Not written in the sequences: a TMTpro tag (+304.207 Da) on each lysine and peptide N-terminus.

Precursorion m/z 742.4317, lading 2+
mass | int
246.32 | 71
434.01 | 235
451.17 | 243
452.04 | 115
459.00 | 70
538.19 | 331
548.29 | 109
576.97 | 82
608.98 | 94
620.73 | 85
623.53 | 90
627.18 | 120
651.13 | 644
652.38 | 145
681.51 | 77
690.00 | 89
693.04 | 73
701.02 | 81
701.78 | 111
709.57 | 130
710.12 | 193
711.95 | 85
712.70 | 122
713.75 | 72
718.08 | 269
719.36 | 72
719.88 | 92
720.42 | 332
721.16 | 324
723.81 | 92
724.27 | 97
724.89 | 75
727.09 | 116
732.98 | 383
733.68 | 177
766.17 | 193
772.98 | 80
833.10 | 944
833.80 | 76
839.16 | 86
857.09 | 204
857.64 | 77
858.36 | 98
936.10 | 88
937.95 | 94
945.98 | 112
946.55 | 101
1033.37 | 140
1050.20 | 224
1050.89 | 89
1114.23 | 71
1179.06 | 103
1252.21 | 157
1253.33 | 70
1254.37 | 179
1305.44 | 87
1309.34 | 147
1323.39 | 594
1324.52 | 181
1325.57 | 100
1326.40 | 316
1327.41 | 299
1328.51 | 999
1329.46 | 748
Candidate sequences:
  ENGIDLSK 0.99
Mods: only the fixed ones | Precursor error: -3.4 ppm | Cleavages seen: 6 of 7 | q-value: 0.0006 | Order taken from the database: G3-I4
Ions assigned:
833.10 b5+
651.13 y3+
732.98 parent-H2O++
538.19 y2+
718.08 b4+
451.17 y1+
434.01 b1+
1050.20 y7+
766.17 y4+
1033.37 b7+
936.10 y6+
576.97 a3+
701.02 b4-NH3+

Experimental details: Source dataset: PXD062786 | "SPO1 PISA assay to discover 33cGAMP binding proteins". The biological material was derived from Bacillus phage SPO1. Infected lysate plus ligand (200 µM) heated 48–58 °C; soluble fraction reduced, alkylated, precipitated, trypsin/LysC digested, TMTpro 16-plex labelled, pooled, high-pH fractionated (6); Orbitrap Eclipse with FAIMS, 180-min nanoLC, SPS-MS3 quantification. Sample details: material: phage-infected cell lysate; extract: soluble protein after heat treatment (PISA); multiplexed conditions: buffer control, 3′3′-cGAMP 200 µM, 3′3′-cGG 200 µM; heat gradient 48–58 °C. Protein digestion was performed with trypsin. MS instrument: Orbitrap Eclipse | fragmentation: CID. The fragment scans are low resolution (about ±0.5 m/z).